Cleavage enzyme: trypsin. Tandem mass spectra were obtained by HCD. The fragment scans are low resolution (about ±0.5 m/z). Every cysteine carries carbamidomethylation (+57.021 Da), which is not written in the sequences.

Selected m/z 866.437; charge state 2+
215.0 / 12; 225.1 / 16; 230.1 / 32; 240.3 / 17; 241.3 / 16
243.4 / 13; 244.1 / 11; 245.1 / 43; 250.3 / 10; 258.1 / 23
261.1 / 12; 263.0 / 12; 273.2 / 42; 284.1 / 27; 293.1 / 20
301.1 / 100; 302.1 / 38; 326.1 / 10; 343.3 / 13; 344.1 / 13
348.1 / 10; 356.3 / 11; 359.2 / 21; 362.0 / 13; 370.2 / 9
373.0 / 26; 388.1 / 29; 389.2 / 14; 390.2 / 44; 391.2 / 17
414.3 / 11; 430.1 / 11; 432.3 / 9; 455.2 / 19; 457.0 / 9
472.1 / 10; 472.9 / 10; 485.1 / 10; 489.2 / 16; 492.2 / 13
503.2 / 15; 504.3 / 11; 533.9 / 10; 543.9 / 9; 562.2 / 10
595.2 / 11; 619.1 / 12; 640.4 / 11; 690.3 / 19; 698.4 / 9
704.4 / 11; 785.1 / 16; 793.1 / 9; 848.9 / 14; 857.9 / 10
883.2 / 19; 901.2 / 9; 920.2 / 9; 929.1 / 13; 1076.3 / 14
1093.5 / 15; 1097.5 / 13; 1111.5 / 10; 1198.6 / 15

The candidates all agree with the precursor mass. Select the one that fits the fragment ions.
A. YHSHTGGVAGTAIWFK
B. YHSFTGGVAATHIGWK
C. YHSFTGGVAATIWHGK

(B)
Matched b and y ion counts: 4 for A, 11 for B and 9 for C.

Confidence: almost certain, 99%
Assignments: b2 301.1 | y3 390.2 | a2 273.2 | b3 388.1 | y15++ 785.1 | y4 503.2 | y5 640.4 | y4-H2O 485.1 | b3-H2O 370.2